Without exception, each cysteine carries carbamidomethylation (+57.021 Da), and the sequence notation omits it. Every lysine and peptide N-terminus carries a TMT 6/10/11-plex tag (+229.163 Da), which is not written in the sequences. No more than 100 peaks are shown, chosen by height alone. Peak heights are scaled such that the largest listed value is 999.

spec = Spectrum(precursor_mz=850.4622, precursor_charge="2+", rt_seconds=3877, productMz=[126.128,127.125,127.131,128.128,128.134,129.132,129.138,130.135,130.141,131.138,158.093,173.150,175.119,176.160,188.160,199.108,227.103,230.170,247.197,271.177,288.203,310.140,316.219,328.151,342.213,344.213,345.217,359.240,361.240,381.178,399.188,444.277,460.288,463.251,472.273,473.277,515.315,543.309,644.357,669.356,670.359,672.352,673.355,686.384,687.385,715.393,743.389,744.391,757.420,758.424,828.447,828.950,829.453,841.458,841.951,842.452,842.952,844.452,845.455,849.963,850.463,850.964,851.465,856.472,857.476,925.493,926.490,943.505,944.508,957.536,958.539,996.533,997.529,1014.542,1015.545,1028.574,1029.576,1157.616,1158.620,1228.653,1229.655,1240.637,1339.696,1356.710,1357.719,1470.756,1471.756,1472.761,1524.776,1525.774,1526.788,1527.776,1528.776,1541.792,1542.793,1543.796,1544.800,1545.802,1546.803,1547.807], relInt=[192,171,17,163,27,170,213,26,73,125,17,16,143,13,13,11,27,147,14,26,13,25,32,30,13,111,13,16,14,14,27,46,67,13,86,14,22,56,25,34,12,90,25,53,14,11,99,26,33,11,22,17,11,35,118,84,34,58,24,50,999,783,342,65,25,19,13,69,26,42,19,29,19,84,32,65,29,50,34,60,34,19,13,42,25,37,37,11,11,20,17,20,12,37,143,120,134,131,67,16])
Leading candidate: NQAEALSAPETALR
Confidence in the match: 0.99
Chemical formula: C69[13C]4H123N20[15N]O25; Precursor mass error: -0.3 ppm; Cleavages seen: 12 of 13; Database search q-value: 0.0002; Measured neutral mass: 1698.910 Da; Stretches of unproven order: P9-E10
Annotation:
175.119  y1
288.203  y2
359.240  y3
460.288  y4
686.384  y6
757.420  y7
844.452  y8
957.536  y9
1028.574  y10
1157.616  y11
1228.653  y12
1356.710  y13
344.213  b1
472.273  b2
543.309  b3
672.352  b4
743.389  b5
856.472  b6
943.505  b7
1014.542  b8
1240.637  b10
158.093  y1-NH3
271.177  y2-NH3
342.213  y3-NH3
669.356  y6-NH3
1339.696  y13-NH3
925.493  b7-H2O
996.533  b8-H2O
316.219  a1
444.277  a2
515.315  a3
644.357  a4
715.393  a5
841.458  parent-H2O 2+
841.951  parent-NH3 2+
850.463  parent 2+
199.108  internal PE-CO
227.103  internal PE
310.140  internal PET-H2O
328.151  internal PET
399.188  internal APET
230.170  whole tag
126.128  reporter
127.125  reporter
127.131  reporter
128.128  reporter
128.134  reporter
129.132  reporter
129.138  reporter
130.135  reporter
130.141  reporter
131.138  reporter
345.217  b1 isotope
473.277  b2 isotope
670.359  y6-NH3 isotope
673.355  b4 isotope
687.385  y6 isotope
744.391  b5 isotope
758.424  y7 isotope
842.452  parent-NH3 2+ isotope
842.952  parent-NH3 2+ 2nd isotope
845.455  y8 isotope
850.964  parent 2+ isotope
851.465  parent 2+ 2nd isotope
857.476  b6 isotope
926.490  b7-H2O isotope
944.508  b7 isotope
958.539  y9 isotope
997.529  b8-H2O isotope
1015.545  b8 isotope
1029.576  y10 isotope
1158.620  y11 isotope
1229.655  y12 isotope
1357.719  y13 isotope

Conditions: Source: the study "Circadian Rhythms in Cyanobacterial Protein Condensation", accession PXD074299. Source organism: Synechococcus elongatus PCC 7942 = FACHB-805. The protease here was trypsin. Instrument and fragmentation method: Orbitrap Fusion Lumos, HCD.